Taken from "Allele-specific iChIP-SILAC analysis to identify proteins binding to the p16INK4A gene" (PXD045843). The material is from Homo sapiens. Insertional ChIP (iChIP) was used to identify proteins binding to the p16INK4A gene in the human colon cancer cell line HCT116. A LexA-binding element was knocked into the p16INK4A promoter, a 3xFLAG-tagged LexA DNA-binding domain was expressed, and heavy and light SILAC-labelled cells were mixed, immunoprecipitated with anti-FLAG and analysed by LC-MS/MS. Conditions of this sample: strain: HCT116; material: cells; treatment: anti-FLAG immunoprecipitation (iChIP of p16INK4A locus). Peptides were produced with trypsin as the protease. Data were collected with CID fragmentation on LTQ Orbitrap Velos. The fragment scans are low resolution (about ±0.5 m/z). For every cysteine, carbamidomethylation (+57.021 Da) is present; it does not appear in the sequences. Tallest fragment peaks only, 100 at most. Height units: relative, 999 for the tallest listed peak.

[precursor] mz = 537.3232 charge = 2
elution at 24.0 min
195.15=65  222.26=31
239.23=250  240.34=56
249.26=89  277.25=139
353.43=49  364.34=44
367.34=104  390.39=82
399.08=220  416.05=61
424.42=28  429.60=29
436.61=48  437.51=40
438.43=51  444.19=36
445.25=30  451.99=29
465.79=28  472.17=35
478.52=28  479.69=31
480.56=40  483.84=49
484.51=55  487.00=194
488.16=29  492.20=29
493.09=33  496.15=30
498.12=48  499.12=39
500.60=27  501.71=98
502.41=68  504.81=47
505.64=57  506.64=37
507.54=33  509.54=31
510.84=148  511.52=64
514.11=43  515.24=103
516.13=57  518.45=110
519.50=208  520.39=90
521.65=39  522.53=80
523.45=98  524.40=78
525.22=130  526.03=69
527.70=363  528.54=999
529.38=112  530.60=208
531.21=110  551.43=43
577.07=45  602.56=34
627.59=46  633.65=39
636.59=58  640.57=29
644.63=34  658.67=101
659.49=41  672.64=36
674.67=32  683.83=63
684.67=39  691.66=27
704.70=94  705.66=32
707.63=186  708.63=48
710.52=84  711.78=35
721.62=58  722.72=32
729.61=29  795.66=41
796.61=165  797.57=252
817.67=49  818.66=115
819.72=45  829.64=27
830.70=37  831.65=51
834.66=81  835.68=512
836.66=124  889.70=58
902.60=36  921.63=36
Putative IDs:
- THQALGILSK[Label:13C(6)] 0.99
PTMs: a heavy SILAC label on K10
Molecular formula: C41[13C]6H82N14O14
Calculated monoisotopic mass: 1072.6336 Da
Explained intensity: 35%
Cleavages seen: 8 of 9
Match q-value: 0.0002
Protein match: Lamina-associated polypeptide 2, isoform alpha (TMPO, P42166)
Location: 611-620
Organism: Homo sapiens
Stretches of unproven order: G6-I7
Identified fragments:
239.23 b2
353.43 y3
367.34 b3
438.43 b4
487.00 y9^2+
523.45 y5
528.54 precursor-H2O^2+
551.43 b5
636.59 y6
707.63 y7
708.63 y7 iso1
818.66 y8-NH3
819.72 y8-NH3 iso1
834.66 b8
835.68 y8
836.66 y8 iso1
921.63 b9